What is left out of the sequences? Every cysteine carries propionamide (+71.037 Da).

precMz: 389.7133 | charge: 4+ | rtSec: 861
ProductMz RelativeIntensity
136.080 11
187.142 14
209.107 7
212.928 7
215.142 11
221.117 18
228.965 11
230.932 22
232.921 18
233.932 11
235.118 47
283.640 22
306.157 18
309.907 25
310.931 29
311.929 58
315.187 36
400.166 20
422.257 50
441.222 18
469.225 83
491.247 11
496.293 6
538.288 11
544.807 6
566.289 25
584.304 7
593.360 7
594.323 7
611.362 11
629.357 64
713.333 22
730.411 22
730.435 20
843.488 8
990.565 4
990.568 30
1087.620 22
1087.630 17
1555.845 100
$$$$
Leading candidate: PHAYPFLTPEQKK (confidence 99%)
Elemental formula: C74H110N18O19 | Calculated mass: 1554.8195 Da | Precursor mass error: +3.0 ppm | Intensity explained: 47% | Backbone bonds with an ion: 7 of 12 | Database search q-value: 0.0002 | Observed mass: 1554.824 Da
Peak labels:
- 215.142: internal LT
- 235.118: b(2)
- 283.640: b(5)^2+
- 306.157: b(3)
- 315.187: y(5)^2+
- 422.257: y(7)^2+
- 441.222: a(4)
- 469.225: b(4)
- 611.362: y(5)-18
- 629.357: y(5)
- 713.333: b(6)
- 730.411: y(6)
- 843.488: y(7)
- 990.565: y(8)
- 1087.620: y(9)

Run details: Origin (species): Dicentrarchus labrax. Sample conditions: run type: pooled QC. The protease used was trypsin. Measurements were performed with TripleTOF 5600 as the instrument.